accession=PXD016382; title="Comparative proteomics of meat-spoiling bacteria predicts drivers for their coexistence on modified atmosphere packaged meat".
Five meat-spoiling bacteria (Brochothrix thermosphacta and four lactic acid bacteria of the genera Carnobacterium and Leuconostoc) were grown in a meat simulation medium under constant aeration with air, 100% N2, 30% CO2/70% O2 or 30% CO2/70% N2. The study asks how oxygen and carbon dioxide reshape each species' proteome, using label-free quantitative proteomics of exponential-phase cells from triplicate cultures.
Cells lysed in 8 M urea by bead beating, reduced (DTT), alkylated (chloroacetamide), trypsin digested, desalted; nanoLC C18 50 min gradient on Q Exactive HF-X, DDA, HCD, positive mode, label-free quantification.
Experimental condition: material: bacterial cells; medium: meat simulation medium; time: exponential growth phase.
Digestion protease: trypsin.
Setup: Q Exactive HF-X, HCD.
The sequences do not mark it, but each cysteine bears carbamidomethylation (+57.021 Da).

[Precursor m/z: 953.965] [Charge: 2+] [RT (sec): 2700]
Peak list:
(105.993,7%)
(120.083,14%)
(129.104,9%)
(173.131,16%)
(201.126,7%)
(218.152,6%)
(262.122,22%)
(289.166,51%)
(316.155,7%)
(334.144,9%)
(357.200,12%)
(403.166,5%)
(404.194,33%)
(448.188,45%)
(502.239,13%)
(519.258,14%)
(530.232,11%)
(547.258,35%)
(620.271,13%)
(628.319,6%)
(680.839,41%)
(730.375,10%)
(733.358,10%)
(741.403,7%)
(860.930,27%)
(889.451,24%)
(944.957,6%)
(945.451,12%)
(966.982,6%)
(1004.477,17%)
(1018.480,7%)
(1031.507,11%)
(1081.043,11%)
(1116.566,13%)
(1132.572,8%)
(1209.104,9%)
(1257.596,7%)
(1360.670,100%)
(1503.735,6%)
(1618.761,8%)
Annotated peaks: {"289.166": "y(2)+ +NR", "404.194": "y(3)+ +D", "620.271": "y(5)+ +TN(+0.98)", "733.358": "y(6)+ +I", "889.451": "y(8)+ +GV", "1004.477": "y(9)+ +D", "1132.572": "y(10)+ +K", "1360.670": "y(12)+ +PM", "680.839": "y(12)++", "730.375": "y(13)++ +V", "860.930": "y(15)++ +FN", "334.144": "b(3)+ +ADF", "448.188": "b(4)+ +N", "547.258": "b(5)+ +V", "1018.480": "b(9)+", "1503.735": "b(14)+", "1618.761": "b(15)+ +D", "530.232": "b(5)-NH3+", "944.957": "precursor-H2O++", "945.451": "precursor-NH3++", "262.122": "internal FN", "357.200": "internal PMK", "628.319": "internal PMKDGV", "120.083": "immonium F"}
Best match: ADFNVPMKDGVITN(+0.98)DNR
Confidence: high, 99%
Modified residues: deamidation on N14
Chemical formula: C80H127N23O29S
Theoretical neutral mass: 1905.8891 Da
Matched intensity: 78%
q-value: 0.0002
Measured neutral mass: 1905.915 Da
Residues whose order the peaks leave open: A1-D2, P6-M7, G10-V11, T13-N14, N16-R17